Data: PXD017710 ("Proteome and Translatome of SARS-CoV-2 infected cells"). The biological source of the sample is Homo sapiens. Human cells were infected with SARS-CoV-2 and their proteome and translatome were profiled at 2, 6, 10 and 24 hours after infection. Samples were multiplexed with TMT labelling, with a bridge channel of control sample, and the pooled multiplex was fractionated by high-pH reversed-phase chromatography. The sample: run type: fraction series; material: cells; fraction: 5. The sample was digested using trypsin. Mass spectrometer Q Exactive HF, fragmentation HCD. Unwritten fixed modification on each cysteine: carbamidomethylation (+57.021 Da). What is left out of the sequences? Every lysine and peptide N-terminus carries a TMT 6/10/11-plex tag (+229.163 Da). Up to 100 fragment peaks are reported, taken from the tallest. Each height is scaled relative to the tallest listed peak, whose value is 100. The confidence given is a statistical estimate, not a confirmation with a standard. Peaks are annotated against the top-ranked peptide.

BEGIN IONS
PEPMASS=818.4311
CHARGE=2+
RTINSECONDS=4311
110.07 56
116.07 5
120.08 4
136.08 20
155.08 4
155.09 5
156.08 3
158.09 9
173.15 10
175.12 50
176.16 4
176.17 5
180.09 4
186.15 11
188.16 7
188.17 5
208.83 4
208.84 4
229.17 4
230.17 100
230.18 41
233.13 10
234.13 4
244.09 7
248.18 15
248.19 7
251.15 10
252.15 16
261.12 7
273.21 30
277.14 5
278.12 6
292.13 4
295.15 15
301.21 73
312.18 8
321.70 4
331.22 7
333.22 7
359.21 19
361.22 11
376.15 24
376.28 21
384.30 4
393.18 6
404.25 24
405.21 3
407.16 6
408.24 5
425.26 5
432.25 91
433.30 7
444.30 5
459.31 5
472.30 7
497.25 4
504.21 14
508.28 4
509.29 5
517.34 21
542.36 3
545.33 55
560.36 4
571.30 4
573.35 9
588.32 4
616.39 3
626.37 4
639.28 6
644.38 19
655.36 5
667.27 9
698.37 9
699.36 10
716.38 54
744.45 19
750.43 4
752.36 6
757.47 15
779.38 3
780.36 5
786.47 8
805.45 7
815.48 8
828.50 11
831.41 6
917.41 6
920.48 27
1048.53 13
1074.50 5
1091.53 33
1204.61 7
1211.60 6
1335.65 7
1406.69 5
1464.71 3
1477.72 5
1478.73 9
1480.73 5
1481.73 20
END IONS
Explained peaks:
  175.12 y1+ +R
  312.18 y2+ +H
  425.26 y3+ +L
  588.32 y4+ +Y
  716.38 y5+ +Q
  831.41 y6+ +D
  1091.53 y8+ +PY
  1204.61 y9+ +L
  1335.65 y10+ +M
  301.21 b1+ +A
  432.25 b2+ +M
  545.33 b3+ +L
  805.45 b5+ +PY
  920.48 b6+ +D
  1048.53 b7+ +Q
  1211.60 b8+ +Y
  158.09 y1-NH3+
  295.15 y2-NH3+
  408.24 y3-NH3+
  571.30 y4-NH3+
  699.36 y5-NH3+
  1074.50 y8-NH3+
  273.21 a1+
  404.25 a2+
  517.34 a3+
  233.13 PY-CO internal
  244.09 DQ internal
  251.15 LH internal
  261.12 PY internal
  292.13 QY internal
  376.15 PYD internal
  405.21 QYL internal
  407.16 YDQ internal
  504.21 PYDQ internal
  667.27 PYDQY internal
  780.36 PYDQYL internal
  110.07 imm. H
  136.08 imm. Y
  230.17 whole tag
ID: AMLPYDQYLHR 0.99
Explained intensity: 64%; Bonds covered: 9 of 10; Protein match: Glucose-6-phosphate isomerase (GPI, P06744); Position in protein: 337-347; Organism: Homo sapiens; Precursor neutral mass: 1634.848 Da